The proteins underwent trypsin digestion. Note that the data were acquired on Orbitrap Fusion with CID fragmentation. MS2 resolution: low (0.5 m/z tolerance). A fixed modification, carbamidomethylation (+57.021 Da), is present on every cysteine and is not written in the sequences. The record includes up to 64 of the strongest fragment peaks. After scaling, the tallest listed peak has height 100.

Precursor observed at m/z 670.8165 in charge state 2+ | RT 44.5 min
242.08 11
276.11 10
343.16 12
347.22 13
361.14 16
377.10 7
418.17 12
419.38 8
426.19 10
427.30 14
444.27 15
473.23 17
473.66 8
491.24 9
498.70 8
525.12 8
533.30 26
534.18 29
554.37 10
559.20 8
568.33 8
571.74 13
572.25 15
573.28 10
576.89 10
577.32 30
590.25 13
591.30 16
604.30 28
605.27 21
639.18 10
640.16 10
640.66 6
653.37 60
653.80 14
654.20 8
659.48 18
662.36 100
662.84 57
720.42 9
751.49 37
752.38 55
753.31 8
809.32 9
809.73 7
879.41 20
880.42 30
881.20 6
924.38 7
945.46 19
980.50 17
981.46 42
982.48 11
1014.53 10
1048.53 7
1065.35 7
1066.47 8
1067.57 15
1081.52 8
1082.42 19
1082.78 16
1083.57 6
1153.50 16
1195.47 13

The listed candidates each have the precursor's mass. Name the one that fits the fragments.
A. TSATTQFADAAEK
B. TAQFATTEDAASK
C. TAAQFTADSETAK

Which one? A, TSATTQFADAAEK. The b and y ion matches total 13 for A, 2 for B and 1 for C.

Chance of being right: 0.99
Interpreted peaks:
242.08: b3-H2O
276.11: y2
343.16: b4-H2O
347.22: y3
361.14: b4
418.17: y4
444.27: b5-H2O
533.30: y5
572.25: b6-H2O
576.89: y11^2+
590.25: b6
604.30: y6
720.42: b7-NH3
751.49: y7
879.41: y8
980.50: y9
1048.53: b11-NH3
1081.52: y10